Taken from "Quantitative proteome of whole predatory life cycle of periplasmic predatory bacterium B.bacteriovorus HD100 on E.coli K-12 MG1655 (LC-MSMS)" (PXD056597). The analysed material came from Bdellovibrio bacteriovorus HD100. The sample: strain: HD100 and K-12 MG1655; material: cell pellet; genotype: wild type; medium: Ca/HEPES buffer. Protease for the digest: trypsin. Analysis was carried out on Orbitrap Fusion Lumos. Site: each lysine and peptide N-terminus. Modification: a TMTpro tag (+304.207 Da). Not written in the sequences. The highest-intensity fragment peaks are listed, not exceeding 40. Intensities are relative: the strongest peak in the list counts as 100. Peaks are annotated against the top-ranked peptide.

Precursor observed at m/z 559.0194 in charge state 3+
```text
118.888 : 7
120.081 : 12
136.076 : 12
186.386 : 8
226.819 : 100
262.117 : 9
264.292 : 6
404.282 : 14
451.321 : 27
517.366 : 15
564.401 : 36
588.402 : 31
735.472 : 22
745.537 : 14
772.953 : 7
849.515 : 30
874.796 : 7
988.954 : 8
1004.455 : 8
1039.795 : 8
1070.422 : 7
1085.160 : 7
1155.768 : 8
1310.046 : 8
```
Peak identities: Imm-F 120.081, Imm-Y 136.076, int. FN 262.117, b1+ 404.282, y1+ 451.321, b2+ 517.366, y2+ 564.401, b3+ 588.402, b4+ 735.472, b5+ 849.515
Call: VLAFNYVLK
Assignment confidence: very strong, 99%
PTMs: only the fixed ones
Theoretical neutral mass: 1674.0366 Da
Error: -0.1 ppm
Share of listed intensity explained: 51%
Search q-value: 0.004
Order taken from the database: Y6-V7